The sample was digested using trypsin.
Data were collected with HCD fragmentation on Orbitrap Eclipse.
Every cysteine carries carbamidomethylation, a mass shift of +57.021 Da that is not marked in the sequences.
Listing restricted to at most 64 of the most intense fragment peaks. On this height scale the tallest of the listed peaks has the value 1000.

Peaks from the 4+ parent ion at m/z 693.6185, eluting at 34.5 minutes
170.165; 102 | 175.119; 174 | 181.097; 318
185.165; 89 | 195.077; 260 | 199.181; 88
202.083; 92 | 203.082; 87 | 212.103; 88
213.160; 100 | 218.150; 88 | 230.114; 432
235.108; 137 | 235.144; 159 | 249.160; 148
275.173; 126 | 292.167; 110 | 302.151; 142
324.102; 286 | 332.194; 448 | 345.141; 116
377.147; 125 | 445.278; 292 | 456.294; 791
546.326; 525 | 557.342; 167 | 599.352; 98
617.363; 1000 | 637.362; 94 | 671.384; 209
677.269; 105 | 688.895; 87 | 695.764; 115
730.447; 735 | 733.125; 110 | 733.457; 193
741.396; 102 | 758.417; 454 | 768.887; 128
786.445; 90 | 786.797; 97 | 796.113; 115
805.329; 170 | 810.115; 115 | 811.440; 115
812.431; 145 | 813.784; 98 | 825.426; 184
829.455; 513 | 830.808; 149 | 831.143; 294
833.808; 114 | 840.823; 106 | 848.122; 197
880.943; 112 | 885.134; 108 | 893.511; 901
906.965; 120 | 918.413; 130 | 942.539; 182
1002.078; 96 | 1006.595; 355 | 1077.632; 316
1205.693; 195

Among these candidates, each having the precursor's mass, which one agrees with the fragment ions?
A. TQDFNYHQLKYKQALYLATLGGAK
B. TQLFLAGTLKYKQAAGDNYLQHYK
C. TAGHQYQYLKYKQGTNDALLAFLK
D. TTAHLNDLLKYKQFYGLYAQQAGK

Answer: A

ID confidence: 99%
Peak assignments: 212.10 -> b2-H2O, 218.15 -> y2, 230.11 -> b2, 275.17 -> y3, 292.17 -> int. KY, 332.19 -> y4, 345.14 -> b3, 377.15 -> int. DFN, 445.28 -> y5, 546.33 -> y6, 599.35 -> y7-H2O, 617.36 -> y7, 730.45 -> y8, 848.12 -> y22^3, 893.51 -> y9, 1002.08 -> y18^2, 1006.60 -> y10, 1077.63 -> y11, 1205.69 -> y12